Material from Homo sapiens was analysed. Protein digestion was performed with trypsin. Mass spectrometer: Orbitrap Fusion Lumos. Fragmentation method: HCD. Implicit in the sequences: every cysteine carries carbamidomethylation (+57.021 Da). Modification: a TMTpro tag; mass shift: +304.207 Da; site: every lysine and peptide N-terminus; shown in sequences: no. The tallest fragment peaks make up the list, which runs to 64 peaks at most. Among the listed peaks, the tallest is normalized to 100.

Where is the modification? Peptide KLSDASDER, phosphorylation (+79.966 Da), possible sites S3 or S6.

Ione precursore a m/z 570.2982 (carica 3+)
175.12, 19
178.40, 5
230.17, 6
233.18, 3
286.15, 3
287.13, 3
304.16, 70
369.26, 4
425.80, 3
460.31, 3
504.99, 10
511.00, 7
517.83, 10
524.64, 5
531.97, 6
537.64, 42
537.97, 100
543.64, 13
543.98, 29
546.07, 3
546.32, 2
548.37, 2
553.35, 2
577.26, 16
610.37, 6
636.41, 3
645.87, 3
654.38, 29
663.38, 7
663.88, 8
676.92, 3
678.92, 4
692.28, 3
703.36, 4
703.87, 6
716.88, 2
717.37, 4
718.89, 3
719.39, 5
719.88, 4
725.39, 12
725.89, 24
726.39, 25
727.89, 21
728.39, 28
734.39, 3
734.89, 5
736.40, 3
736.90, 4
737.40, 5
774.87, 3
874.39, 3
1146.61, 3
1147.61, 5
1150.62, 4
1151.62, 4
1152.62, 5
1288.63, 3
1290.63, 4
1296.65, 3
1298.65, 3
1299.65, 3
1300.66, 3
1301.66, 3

Site = S3; peptide = KLS(ph)DASDER. The assignment to S3 agrees with y(5) at 577.26 and y(6) at 692.28, while the assignment to S6 does not.

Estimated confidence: confident
Fragment ions: y(1) (175.12), y(2) (304.16), y(5) (577.26), y(6) (692.28), b(1)(2+) (369.26), b(2)(2+) (425.80), b(7)(2+) (703.36), y(2)-H2O (286.15), y(2)-NH3 (287.13), y(8)-H3PO4 (874.39), b(3)-H3PO4(2+) (460.31), b(4)-H3PO4(2+) (517.83), b(5)-H3PO4(2+) (553.35), b(7)-H3PO4(2+) (654.38), p-H3PO4(3+) (537.64), b(7)(2+) 13C (703.87)